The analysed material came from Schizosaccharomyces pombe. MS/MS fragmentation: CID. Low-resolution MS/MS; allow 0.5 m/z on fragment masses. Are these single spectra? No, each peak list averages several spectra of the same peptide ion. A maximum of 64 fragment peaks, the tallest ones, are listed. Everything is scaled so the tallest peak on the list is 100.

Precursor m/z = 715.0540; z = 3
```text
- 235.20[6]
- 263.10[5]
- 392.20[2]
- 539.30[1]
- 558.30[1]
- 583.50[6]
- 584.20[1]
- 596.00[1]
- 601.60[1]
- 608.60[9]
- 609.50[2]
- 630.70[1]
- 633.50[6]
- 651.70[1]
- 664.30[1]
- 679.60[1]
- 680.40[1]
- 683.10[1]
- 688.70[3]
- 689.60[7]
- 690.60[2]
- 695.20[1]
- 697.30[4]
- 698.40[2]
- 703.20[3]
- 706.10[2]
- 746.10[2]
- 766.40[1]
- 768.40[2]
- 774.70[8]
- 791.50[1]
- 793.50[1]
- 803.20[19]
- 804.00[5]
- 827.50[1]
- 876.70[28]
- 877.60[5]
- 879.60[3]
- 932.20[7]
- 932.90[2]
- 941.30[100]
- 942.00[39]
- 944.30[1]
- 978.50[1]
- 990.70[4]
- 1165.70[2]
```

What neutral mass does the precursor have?
2142.140 Da, found by subtracting 1.00728 from the m/z and multiplying the difference by 3.

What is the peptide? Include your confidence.
1. YVEFGGLIVPFKPYESLGK - 0.99

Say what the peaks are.
235.20	a2
263.10	b2
583.50	y10++
689.60	y12++
746.10	y13++
774.70	y14++
803.20	y15++
876.70	y16++
879.60	b8
932.20	y17-H2O++
941.30	y17++

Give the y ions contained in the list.
y10, y12, y13, y14, y15, y16 and y17.

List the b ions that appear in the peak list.
b2 and b8.